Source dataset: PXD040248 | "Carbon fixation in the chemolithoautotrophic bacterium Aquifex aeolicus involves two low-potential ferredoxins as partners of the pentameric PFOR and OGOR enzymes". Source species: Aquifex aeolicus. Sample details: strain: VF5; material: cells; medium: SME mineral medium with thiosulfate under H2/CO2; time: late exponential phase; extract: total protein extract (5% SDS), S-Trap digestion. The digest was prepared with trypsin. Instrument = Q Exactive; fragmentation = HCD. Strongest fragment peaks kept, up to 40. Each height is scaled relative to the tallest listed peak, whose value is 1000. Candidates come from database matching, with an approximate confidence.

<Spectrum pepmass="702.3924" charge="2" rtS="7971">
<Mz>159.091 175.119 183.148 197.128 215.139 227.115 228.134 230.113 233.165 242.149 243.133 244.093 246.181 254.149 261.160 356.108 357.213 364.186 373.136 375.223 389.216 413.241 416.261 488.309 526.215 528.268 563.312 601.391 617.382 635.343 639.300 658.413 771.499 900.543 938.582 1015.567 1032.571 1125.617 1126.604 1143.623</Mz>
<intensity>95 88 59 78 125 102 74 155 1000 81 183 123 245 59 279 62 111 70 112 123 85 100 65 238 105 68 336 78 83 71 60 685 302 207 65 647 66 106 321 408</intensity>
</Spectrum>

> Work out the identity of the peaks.
- 215.139: internal-EI-CO
- 233.165: a2
- 242.149: internal-LQ
- 243.133: internal-EI
- 244.093: internal-QD
- 246.181: y2
- 261.160: b2
- 357.213: y3-H2O
- 373.136: internal-QDE
- 375.223: y3
- 389.216: b3
- 413.241: internal-EIGL
- 488.309: y4
- 563.312: y10-H2O 2+
- 601.391: y5
- 658.413: y6
- 771.499: y7
- 900.543: y8
- 1015.567: y9
- 1125.617: y10-H2O
- 1126.604: y10-NH3
- 1143.623: y10

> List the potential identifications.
{"FLQDEIGLLEVK": 0.99}